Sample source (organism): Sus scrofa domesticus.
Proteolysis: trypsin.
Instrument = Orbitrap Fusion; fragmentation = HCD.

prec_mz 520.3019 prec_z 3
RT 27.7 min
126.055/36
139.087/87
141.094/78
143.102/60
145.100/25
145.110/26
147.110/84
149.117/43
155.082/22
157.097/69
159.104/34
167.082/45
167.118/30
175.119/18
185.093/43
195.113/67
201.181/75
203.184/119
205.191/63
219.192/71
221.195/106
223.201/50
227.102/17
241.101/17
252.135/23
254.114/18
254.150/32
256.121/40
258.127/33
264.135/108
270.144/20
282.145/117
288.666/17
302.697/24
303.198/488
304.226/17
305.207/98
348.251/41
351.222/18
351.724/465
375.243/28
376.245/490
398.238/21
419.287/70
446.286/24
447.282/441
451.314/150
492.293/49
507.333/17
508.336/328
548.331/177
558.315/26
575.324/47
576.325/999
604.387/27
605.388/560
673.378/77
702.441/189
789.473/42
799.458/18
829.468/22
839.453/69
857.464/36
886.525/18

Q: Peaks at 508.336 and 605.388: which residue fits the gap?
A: Observed difference: 97.052. Matching residue: proline (P). Residue mass: 97.053.

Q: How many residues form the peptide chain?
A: Its length is 10 residues.

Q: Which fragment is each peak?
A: internal PG at 155.082; internal PS-CO at 157.097; internal PS-H2O at 167.082; internal PP-CO at 167.118; internal PS at 185.093; internal PP at 195.113; internal EP at 227.102; internal PPG at 252.135; internal PPS-H2O at 264.135; internal PPS at 282.145; y3 2+ at 303.198; a1 at 348.251; y4 2+ at 351.724; b1 at 376.245; a2 at 419.287; b2 at 447.282; y1 at 451.314; y7 2+ at 492.293; y2 at 508.336; a3 at 548.331; b3-H2O at 558.315; b3 at 576.325; y3 at 605.388; b4 at 673.378; y4 at 702.441; y5 at 789.473; a6 at 829.468; b6-H2O at 839.453; b6 at 857.464; y6 at 886.525

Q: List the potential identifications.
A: [iTRAQ8plex]-AAEPPSPPGK[iTRAQ8plex], probability 99%

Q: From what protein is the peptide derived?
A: Titin (A0A480SN35), residues 18984 to 18993; the same sequence is also encoded elsewhere (other genes: 19).

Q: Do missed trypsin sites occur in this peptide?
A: No missed sites.

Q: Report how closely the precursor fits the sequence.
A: Against the calculated m/z of 520.3065, the error is -8.8 ppm.